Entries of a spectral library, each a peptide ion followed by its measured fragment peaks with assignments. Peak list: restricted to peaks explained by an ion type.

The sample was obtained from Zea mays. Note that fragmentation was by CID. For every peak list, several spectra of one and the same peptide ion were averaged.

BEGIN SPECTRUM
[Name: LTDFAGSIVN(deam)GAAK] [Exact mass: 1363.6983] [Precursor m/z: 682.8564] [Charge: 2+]
312.15;143 [b3-H2O]
330.16;131 [b3]
346.20;122 [y4]
364.14;84 [TDF internal]
435.18;113 [TDFA internal]
449.23;64 [a4]
461.23;167 [y5]
477.23;125 [b4]
548.27;129 [b5]
560.30;240 [y6]
626.31;71 [y13++]
673.38;253 [y7]
673.84;96 [precursor-H2O++]
674.31;115 [b7-H2O]
760.41;249 [y8]
787.38;68 [b8-H2O]
799.42;93 [y9-H2O]
817.43;999 [y9]
888.47;644 [y10]
1035.53;186 [y11]
1150.56;248 [y12]
1251.60;59 [y13]
END SPECTRUM
Chance of being right: 99%

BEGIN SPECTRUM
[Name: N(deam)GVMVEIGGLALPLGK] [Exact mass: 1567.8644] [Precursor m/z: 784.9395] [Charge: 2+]
272.12;193 [b3]
360.15;284 [MVE internal]
375.16;106 [a4]
403.16;299 [b4]
414.26;666 [y4]
474.23;171 [a5]
502.23;357 [b5]
527.35;130 [y5]
598.38;190 [y6]
603.27;139 [a6]
631.27;470 [b6]
744.35;250 [b7]
768.49;324 [y8]
801.37;77 [b8]
825.51;999 [y9]
938.59;462 [y10]
971.47;128 [b10]
1042.51;140 [b11]
1067.63;609 [y11]
1166.70;242 [y12]
END SPECTRUM
Chance of being right: 99%

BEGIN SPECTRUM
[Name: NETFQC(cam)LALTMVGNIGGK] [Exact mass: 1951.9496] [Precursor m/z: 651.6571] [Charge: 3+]
261.15;195 [y3]
374.23;112 [y4]
474.20;139 [b4-H2O]
488.27;121 [y5]
528.27;171 [y6-NH3]
545.30;918 [y6]
620.26;326 [b5]
644.36;999 [y7]
763.27;135 [b6-NH3]
775.40;861 [y8]
780.29;552 [b6]
876.45;909 [y9]
893.37;229 [b7]
894.38;135 [b7 M+1]
946.40;170 [b8-H2O]
947.38;211 [b8-NH3]
964.42;356 [b8]
989.54;355 [y10]
1060.56;186 [y11]
1160.51;136 [b10-H2O]
END SPECTRUM
Chance of being right: 99%

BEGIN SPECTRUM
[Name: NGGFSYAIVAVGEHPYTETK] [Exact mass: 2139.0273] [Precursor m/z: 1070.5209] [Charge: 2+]
376.16;226 [b4]
463.18;217 [b5]
598.25;196 [a6]
608.24;245 [b6-H2O]
626.25;308 [b6]
669.28;229 [a7]
679.27;306 [b7-H2O]
680.26;364 [b7-NH3]
697.28;494 [b7]
721.33;169 [y6-NH3]
738.36;999 [y6]
782.37;208 [a8]
792.35;337 [b8-H2O]
793.34;420 [b8-NH3]
810.37;566 [b8]
875.41;456 [y7]
891.42;183 [b9-H2O]
909.43;337 [b9]
980.48;271 [b10]
1004.45;137 [y8]
1061.48;970 [y9]
1062.00;367 [precursor-NH3++]
1079.54;293 [b11]
1160.54;222 [y10]
1161.54;248 [y10 M+1]
1231.58;463 [y11]
END SPECTRUM
Chance of being right: 99%